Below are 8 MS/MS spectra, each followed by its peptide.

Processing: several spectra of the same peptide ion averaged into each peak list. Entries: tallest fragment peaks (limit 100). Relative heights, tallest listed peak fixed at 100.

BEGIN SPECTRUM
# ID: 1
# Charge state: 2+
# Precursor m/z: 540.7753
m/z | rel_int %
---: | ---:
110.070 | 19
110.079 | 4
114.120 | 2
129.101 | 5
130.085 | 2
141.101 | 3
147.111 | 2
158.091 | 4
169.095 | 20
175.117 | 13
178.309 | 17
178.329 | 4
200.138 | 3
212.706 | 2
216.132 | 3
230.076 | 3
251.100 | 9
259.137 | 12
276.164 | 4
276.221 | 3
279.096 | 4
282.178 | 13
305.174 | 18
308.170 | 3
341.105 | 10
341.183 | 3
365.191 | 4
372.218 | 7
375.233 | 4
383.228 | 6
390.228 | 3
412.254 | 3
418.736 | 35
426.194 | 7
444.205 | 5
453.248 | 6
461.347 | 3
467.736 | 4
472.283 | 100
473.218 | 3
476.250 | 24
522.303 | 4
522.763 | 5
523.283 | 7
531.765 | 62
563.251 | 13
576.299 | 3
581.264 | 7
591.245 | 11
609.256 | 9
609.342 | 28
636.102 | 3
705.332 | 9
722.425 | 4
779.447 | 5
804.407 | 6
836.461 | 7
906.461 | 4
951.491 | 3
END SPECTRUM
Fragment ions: y1 +R = 175.117, y2 +T = 276.164, y3 +V = 375.233, y4 +P = 472.283, y5 +H = 609.342, y5 2+ = 305.174, y6 +L = 722.425, y7 +G = 779.447, y7 2+ = 390.228, y8 +G = 836.461, y8 2+ = 418.736, y9 +N[+0.9840] = 951.491, y9 2+ = 476.250, b6 = 609.256, y1-NH3 = 158.091, y2-NH3 = 259.137, y9-NH3 2+ = 467.736, b4-H2O = 341.105, b6-H2O = 591.245, a6 = 581.264, p-H2O 2+ = 531.765, N[+0.9840]GG internal = 230.076, GLH internal = 308.170, GGLH internal = 365.191, imm(H) = 110.070
Interpretation: EN[+0.9840]GGLHPVTR [0.99]

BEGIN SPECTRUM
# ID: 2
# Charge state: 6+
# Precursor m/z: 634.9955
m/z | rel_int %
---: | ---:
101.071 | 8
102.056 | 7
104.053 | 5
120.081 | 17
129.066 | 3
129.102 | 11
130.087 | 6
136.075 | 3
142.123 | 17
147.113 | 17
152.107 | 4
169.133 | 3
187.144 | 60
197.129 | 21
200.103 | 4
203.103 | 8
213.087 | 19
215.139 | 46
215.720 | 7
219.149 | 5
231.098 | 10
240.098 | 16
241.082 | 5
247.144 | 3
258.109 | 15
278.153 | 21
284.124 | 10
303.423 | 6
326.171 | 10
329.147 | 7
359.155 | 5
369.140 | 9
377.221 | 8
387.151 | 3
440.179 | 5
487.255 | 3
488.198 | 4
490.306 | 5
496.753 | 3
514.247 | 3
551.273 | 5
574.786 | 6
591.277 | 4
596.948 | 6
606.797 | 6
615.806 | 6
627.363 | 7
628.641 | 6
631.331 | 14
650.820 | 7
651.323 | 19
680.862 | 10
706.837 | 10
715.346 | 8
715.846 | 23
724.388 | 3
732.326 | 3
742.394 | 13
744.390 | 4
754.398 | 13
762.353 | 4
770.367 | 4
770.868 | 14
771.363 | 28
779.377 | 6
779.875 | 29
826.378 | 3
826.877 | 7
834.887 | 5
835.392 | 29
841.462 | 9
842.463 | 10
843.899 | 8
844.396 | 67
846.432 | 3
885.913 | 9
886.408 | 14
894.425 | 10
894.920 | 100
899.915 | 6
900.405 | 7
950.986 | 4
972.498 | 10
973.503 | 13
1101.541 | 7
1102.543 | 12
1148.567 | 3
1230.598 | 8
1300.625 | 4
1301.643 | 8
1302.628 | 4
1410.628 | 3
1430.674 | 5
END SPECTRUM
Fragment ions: y1 +K = 147.113, y10 = 1148.567, y10 2+ = 574.786, y11 2+ +I = 631.331, y12 2+ +V = 680.862, y13 2+ +F = 754.398, y15 2+ +AL = 846.432, y31 3+ = 1102.543, b6 = 742.394, b17 2+ = 894.920, b17 3+ = 596.948, y1-H2O = 129.102, y1-NH3 = 130.087, b6-H2O = 724.388, b17-H2O 2+ = 885.913, b17-NH3 2+ = 886.408, a1 = 102.056, a2 = 215.139, PDA internal = 284.124, LPD internal = 326.171, imm(M) = 104.053, imm(F) = 120.081
Interpretation: ELEKLEN[+0.9840]SLGGIKDM[+15.9949]GGLPDALFVIDADHEHIAIK [0.90]

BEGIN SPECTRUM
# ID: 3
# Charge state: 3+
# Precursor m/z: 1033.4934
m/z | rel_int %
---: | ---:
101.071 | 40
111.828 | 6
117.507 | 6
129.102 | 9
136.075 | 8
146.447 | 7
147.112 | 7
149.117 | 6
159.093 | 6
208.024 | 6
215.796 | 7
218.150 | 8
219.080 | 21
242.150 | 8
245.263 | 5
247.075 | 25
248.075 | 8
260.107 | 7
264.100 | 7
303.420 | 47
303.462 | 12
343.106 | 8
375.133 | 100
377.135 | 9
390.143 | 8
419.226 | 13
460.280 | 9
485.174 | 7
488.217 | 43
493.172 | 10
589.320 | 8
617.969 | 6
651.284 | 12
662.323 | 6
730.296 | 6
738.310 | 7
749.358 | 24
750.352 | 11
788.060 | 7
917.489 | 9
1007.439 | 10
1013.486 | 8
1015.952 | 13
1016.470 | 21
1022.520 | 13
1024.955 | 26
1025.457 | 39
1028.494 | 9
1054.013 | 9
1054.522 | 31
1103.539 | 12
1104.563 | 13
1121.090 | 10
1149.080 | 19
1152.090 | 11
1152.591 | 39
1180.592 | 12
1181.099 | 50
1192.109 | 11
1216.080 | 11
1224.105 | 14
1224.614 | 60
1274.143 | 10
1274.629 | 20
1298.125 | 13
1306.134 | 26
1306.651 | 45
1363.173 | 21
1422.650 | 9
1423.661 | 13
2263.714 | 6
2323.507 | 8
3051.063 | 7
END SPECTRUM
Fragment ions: y1 +K = 147.112, y2 +A = 218.150, y4 +LE = 460.280, y5 +E = 589.320, y9 = 917.489, y11 +AD = 1103.539, y21 2+ = 1054.522, y23 2+ +PV = 1152.591, y24 2+ +G = 1181.099, y25 2+ +S = 1224.614, y26 2+ +Y = 1306.134, b2 +DM = 247.075, b3 +Q = 375.133, b4 +L = 488.217, b5 +Y = 651.284, b6 +S = 738.310, y1-H2O = 129.102, y21-CH4SO 2+ = 1022.520, y24-CH4SO 2+ = 1149.080, y25-NH3 2+ = 1216.080, y26-CH4SO 2+ = 1274.143, b20-H2O 2+ = 1024.955, b20-NH3 2+ = 1025.457, a2 = 219.080, QL internal = 242.150, MQ internal = 260.107, imm(Q) = 101.071, imm(Y) = 136.075, b2 iso1 = 248.075, y26-CH4SO 2+ iso1 = 1274.629, y26 2+ iso1 = 1306.651
Interpretation: DMQLYSGPVGM[+15.9949]QTLSN[+0.9840]AGKADATGVELEAK [0.90]

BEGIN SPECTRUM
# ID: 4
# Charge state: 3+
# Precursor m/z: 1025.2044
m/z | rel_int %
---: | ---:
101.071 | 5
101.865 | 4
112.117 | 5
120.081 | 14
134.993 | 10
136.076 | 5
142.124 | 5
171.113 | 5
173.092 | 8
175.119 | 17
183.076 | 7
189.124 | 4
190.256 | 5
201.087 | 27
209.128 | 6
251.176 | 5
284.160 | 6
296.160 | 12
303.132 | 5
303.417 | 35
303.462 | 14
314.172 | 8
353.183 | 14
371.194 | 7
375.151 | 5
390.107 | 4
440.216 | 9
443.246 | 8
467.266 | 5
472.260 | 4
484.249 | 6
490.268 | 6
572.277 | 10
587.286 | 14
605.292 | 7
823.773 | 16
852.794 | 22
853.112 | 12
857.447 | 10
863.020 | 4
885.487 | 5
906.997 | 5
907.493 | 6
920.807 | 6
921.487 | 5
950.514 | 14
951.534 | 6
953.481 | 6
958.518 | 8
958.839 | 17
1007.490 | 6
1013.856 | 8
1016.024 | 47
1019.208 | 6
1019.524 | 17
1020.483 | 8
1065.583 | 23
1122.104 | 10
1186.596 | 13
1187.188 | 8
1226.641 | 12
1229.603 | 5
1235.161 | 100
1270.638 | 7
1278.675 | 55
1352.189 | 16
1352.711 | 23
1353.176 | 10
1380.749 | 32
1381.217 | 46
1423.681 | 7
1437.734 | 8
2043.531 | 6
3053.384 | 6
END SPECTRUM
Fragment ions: y1 +R = 175.119, y8 = 885.487, y8 2+ = 443.246, y16 2+ = 857.447, y17 2+ +V = 906.997, y18 2+ +S = 950.514, y19 2+ +M = 1016.024, y20 2+ +V = 1065.583, y21 2+ +L = 1122.104, y23 2+ +PE = 1235.161, y24 2+ +S = 1278.675, y25 2+ +F = 1352.189, y26 2+ +G = 1380.749, y26 3+ = 920.807, y27 3+ +L = 958.518, b2 +EA = 201.087, b3 +L = 314.172, b4 +G = 371.194, b6 +FS = 605.292, b2-H2O = 183.076, b3-H2O = 296.160, b4-H2O = 353.183, b6-H2O = 587.286, b18-H2O 2+ = 921.487, b24-H2O 2+ = 1226.641, a2 = 173.092, p-H2O 3+ = 1019.208, p-NH3 3+ = 1019.524, LG internal = 171.113, imm(F) = 120.081, y17 2+ iso1 = 907.493, y27 3+ iso1 = 958.839, y25 2+ iso1 = 1352.711
Interpretation: EALGFSPELVMSVTGNKVVTEPLAGTRDR [0.99]

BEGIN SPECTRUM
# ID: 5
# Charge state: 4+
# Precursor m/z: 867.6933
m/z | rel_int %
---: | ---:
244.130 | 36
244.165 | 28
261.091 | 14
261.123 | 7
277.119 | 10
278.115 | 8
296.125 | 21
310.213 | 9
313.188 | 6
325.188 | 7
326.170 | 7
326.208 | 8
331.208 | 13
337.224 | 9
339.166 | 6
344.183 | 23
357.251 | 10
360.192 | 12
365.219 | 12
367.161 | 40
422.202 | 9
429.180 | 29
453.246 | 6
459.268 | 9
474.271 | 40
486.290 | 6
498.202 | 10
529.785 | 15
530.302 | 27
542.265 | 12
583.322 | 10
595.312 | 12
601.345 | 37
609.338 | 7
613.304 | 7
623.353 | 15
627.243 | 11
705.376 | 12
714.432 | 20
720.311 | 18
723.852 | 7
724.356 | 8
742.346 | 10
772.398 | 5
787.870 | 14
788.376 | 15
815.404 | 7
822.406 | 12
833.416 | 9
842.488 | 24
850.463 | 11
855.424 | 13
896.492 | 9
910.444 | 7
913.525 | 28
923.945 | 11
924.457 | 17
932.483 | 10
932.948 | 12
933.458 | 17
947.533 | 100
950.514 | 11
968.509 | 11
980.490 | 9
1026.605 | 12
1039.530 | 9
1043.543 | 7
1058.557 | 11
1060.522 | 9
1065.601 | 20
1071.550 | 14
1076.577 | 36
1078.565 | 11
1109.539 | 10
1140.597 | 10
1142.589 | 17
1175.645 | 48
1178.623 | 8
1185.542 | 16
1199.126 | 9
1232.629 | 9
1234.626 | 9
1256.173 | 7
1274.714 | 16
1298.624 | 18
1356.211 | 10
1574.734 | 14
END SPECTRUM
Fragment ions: y2 +PK = 244.165, y3 +L = 357.251, y4 +E = 486.290, y5 +H = 623.353, y8 +PNI = 947.533, y8 2+ = 474.271, y9 +E = 1076.577, y10 +V = 1175.645, y11 +V = 1274.714, y20 2+ = 1142.589, y21 2+ +I = 1199.126, y9-H2O = 1058.557, y9-H2O 2+ = 529.785, b3-H2O = 296.125, b4-H2O = 367.161, b5-H2O = 498.202, b6-H2O = 627.243, IAQ internal = 313.188, PNI internal = 325.188, VEP internal = 326.170, ETL internal = 344.183, PAME internal = 429.180, PAMEI internal = 542.265, PAMEIA internal = 613.304
Interpretation: ESPAMEIAELIAQWHSGETLVVEPNIHELPK [0.90]

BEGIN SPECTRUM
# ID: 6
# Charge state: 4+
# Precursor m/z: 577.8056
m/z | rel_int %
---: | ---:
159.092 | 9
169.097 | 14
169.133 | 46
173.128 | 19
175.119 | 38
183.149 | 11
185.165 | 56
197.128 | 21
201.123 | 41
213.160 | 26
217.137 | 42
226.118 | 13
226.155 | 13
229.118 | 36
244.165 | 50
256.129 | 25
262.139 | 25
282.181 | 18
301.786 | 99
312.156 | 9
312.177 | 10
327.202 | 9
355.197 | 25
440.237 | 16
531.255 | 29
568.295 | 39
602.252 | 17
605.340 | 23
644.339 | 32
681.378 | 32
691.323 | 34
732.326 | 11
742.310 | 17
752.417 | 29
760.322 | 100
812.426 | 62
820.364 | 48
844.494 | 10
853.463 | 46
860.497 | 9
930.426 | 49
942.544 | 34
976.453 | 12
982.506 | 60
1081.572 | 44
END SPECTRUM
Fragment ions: y1 +R = 175.119, y2 +H = 312.177, y3 +Q = 440.237, y4 +Q = 568.295, y5 +I = 681.378, y6 +A = 752.417, y7 +T = 853.463, y8 +E = 982.506, y9 +V = 1081.572, b6 = 602.252, b8 +TG = 760.322, b10 +LG = 930.426, b8-H2O = 742.310, a8 = 732.326
Interpretation: DRESGGTGLGLAIVETAIQQHR [0.99]

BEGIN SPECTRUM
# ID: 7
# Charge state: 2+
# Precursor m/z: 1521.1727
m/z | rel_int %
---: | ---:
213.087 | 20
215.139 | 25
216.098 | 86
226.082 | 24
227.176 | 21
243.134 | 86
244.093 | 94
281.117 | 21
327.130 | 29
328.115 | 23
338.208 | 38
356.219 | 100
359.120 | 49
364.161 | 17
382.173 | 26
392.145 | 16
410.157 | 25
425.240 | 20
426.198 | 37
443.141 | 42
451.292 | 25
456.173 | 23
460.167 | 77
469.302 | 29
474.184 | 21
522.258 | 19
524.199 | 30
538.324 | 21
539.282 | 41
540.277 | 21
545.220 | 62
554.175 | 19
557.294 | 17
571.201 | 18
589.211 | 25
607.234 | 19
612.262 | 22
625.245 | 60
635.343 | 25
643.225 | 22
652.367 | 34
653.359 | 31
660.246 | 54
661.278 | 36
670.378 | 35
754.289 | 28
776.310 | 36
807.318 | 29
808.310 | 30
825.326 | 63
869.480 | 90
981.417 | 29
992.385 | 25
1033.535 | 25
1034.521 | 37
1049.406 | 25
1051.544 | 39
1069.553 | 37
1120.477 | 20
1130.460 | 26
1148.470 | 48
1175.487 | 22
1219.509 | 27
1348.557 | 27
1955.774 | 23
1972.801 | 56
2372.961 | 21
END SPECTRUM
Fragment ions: y2 +DF = 281.117, y3 +E = 410.157, y4 +N = 524.199, y5 +T = 625.245, y6 +E = 754.289, y7 +A = 825.326, y9 +GV = 981.417, y18 = 1972.801, b2 +EL = 243.134, b3 +L = 356.219, b4 +L = 469.302, b6 +SN = 670.378, b10 = 1069.553, y3-H2O = 392.145, y5-H2O = 607.234, y7-H2O = 807.318, y18-NH3 = 1955.774, b3-H2O = 338.208, b4-H2O = 451.292, b5-H2O = 538.324, b6-H2O = 652.367, b10-H2O = 1051.544, a2 = 215.139, NED internal = 359.120, TNED internal = 460.167, ETNE internal = 474.184, PNSTPD internal = 612.262, PDFSVD internal = 661.278, y7-H2O iso1 = 808.310
Interpretation: ELLLSNPNSTPDFSVDDSEGVAETNEDF [0.90]

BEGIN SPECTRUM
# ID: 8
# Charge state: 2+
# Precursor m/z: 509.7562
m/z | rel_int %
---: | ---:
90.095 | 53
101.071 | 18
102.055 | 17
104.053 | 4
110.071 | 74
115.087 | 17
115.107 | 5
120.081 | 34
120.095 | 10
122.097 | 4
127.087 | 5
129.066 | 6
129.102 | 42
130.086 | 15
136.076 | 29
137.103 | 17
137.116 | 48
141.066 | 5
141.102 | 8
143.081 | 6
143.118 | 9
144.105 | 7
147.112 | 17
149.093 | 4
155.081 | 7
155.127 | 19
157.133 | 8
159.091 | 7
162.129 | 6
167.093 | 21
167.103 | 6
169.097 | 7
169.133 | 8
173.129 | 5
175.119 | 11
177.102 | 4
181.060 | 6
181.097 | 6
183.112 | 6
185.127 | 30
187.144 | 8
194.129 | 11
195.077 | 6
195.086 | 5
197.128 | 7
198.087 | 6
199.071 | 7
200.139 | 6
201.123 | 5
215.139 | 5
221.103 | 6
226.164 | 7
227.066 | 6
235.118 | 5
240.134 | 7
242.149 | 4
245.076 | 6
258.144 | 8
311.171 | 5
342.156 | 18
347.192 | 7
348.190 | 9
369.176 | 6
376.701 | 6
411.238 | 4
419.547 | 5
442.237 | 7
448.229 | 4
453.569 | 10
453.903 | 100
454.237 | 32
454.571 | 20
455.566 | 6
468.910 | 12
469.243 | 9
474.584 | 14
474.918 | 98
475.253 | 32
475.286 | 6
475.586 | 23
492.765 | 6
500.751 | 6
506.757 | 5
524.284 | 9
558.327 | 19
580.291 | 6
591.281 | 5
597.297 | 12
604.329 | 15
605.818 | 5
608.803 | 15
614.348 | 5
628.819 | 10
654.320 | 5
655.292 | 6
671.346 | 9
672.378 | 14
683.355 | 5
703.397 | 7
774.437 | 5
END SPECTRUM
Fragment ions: y1 +K = 147.112, y3 +AE = 347.192, y4 +K = 475.286, y5 +E = 604.329, y6 +V = 703.397, y7 +A = 774.437, b2 +ED = 245.076, y1-H2O = 129.102, y1-NH3 = 130.086, y2-H2O = 258.144, b2-H2O = 227.066, b6-NH3 = 655.292, a1 = 102.055, p-H2O 2+ = 500.751
Interpretation: EDAVEKAEK [0.90]

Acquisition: Organism(s): Escherichia coli. Fragmentation type: HCD.